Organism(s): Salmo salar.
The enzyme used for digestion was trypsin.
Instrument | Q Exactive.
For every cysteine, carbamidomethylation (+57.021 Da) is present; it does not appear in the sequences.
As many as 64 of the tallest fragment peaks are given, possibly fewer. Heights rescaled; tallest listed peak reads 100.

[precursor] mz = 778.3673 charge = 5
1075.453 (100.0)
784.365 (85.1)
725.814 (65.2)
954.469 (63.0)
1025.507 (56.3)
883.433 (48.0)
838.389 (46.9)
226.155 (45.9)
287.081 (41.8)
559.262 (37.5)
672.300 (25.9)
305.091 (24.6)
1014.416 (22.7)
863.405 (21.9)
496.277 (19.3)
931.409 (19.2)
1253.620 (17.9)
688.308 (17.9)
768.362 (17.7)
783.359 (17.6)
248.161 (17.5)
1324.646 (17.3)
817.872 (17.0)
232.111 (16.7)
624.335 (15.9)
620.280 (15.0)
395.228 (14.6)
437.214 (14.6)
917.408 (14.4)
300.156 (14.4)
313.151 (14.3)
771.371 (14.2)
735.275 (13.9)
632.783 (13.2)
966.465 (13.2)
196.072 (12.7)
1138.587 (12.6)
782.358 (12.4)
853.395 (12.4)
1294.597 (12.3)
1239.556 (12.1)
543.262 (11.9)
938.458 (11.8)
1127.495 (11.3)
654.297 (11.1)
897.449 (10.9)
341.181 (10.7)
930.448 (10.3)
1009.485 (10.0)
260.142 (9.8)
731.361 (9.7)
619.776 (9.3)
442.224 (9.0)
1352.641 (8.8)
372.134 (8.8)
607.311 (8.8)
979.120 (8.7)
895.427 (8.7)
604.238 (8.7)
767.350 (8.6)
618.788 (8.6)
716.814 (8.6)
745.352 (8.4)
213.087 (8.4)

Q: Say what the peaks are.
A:
248.161 → y2 +TK
395.228 → y3 +F
496.277 → y4 +T
624.335 → y5 +Q
784.365 → y6 +C
883.433 → y7 +V
442.224 → y7^2
954.469 → y8 +A
1025.507 → y9 +A
1138.587 → y10 +I
1253.620 → y11 +D
1324.646 → y12 +A
731.361 → y13^2 +H
1294.597 → y23^2
863.405 → y23^3
938.458 → y25^3 +PK
305.091 → b3 +GSC
604.238 → b6 +VEA
735.275 → b7 +M
1075.453 → b10 +KPD
917.408 → b25^3
607.311 → y5-NH3
287.081 → b3-H2O
213.087 → PD internal
226.155 → KP internal
260.142 → MK internal
300.156 → VEA internal
341.181 → KPD internal
437.214 → DIHA internal

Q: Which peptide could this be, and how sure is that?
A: GSCVEAMKPDPKPDGLSEHYDIHADIAAVCQTFTK
Confidence in the match: 99%